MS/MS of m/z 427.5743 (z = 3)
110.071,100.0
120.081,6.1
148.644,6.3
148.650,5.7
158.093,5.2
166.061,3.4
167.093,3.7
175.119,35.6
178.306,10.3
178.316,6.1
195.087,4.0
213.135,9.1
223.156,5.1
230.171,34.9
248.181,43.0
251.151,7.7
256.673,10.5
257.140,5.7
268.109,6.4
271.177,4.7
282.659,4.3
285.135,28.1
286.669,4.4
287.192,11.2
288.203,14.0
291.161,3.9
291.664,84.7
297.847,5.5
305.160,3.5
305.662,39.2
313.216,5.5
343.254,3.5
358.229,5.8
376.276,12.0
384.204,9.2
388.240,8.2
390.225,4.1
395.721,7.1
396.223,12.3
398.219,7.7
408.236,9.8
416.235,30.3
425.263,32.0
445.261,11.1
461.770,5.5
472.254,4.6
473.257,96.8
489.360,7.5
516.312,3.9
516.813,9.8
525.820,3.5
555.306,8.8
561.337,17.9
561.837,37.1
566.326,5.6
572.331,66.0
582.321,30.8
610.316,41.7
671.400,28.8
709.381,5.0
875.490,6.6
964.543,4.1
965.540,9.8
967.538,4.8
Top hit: [TMT6plex]-GEGHVFHLR
Certainty: confident
Other possibilities: none in contention
Molecular formula: C55[13C]4H90N17[15N]O14; Error: +1.7 ppm; Cleavages seen: 8 of 8; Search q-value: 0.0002; Precursor neutral mass: 1279.701 Da; Stretches of unproven order: none
Ion assignments: y_1 +R = 175.119 | y_2 +L = 288.203 | y_3 +H = 425.263 | y_3++ = 213.135 | y_4 +F = 572.331 | y_4++ = 286.669 | y_5 +V = 671.400 | b_1 +[TMT6plex]-G = 287.192 | b_2 +E = 416.235 | b_3 +G = 473.257 | b_4 +H = 610.316 | b_4++ = 305.662 | b_5 +V = 709.381 | y_1-NH3 = 158.093 | y_2-NH3 = 271.177 | y_3-NH3 = 408.236 | y_4-NH3 = 555.306 | y_6-NH3++ = 396.223 | a_2 = 388.240 | a_3 = 445.261 | a_4 = 582.321 | internal GH-CO = 167.093 | internal GH = 195.087 | internal HL-CO = 223.156 | internal HL = 251.151 | internal FH-CO = 257.140 | internal FH = 285.135 | internal HVF = 384.204 | internal FHL = 398.219 | Imm-H = 110.071 | Imm-F = 120.081 | whole tag = 230.171

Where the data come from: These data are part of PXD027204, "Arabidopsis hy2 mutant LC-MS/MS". The sample was taken from Arabidopsis thaliana. Sample conditions: strain: Col-4; material: seedlings; genotype: wild type; medium: half-strength Murashige and Skoog, 1% sucrose, agar; fraction: 5. The proteins had been digested by trypsin. MS2 spectra: HCD, acquired on Orbitrap Fusion Lumos.